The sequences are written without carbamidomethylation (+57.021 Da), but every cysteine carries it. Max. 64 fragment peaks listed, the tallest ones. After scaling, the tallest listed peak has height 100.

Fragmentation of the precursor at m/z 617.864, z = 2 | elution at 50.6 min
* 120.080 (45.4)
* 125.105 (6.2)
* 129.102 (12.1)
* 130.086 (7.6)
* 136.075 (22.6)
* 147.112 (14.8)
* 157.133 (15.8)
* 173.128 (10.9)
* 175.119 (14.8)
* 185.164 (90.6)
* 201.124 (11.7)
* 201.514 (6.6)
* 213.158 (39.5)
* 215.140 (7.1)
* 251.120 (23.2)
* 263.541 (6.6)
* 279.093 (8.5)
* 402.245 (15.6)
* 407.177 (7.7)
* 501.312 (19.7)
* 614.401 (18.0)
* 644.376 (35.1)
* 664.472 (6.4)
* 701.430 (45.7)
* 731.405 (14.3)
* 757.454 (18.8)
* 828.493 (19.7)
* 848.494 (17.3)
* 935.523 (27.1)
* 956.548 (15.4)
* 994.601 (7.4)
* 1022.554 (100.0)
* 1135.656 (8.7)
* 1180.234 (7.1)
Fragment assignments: [(175.119, "y1"), (402.245, "y3"), (501.312, "y4"), (614.401, "y5"), (701.430, "y6"), (848.494, "y7"), (935.523, "y8"), (1022.554, "y9"), (1135.656, "y10"), (213.158, "b2"), (185.164, "a2"), (173.128, "internal LS-CO"), (201.124, "internal LS"), (120.080, "immonium F")]
Top hit: VLSSFSLVNIR
Probability correct: 99%
PTMs: none | Molecular formula: C56H95N15O16 | Intensity explained: 64% | Bonds covered: 9 of 10 | From protein: Rab GTPase-activating protein tbc-11 (tbc-11, H2KZZ6) | Observed mass: 1233.713 Da | Residues the ladder does not order: N9-I10

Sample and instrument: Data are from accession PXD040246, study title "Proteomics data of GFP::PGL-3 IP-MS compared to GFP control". Source organism: Caenorhabditis elegans. Proteins were cut into peptides with trypsin. Spectra were acquired by HCD fragmentation; the instrument was Orbitrap Exploris 480.